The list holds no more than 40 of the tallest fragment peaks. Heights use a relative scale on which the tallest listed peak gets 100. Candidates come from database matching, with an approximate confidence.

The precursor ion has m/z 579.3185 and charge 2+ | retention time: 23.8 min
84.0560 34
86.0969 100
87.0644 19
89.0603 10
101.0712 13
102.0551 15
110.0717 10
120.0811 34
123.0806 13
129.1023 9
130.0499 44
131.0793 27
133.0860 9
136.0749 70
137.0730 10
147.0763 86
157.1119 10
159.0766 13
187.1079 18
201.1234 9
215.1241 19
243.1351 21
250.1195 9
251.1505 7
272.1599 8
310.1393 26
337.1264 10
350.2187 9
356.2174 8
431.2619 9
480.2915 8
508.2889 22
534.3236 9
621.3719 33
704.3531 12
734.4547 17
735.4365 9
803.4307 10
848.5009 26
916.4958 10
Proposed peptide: SAIVHLINYQ (very strong)
Modifications: none; Theoretical neutral mass: 1156.6241 Da; Intensity explained: 62%; Backbone bonds with an ion: 7 of 9; Taxon: Mus musculus; Neutral mass: 1156.622 Da; Residues whose order the peaks leave open: S1-A2, V4-H5
Fragment annotation:
| m/z | ion |
|---|---|
| 147.08 | y1 |
| 310.14 | y2 |
| 159.08 | b2 |
| 272.16 | b3 |
| 508.29 | b5 |
| 621.37 | b6 |
| 734.45 | b7 |
| 848.50 | b8 |
| 130.05 | y1-NH3 |
| 131.08 | a2 |
| 480.29 | a5 |
| 251.15 | int. HL |
| 350.22 | int. IVH |
| 86.10 | imm(L/I) |
| 101.07 | imm(Q) |
| 110.07 | imm(H) |
| 136.07 | imm(Y) |

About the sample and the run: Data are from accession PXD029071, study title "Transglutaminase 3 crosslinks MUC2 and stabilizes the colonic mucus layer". The sample is from Mus musculus. Conditions of this sample: material: colonic mucus, MUC2 gel band; genotype: Tgm3 knockout. Cleaved with trypsin. Spectra were acquired on Q Exactive HF.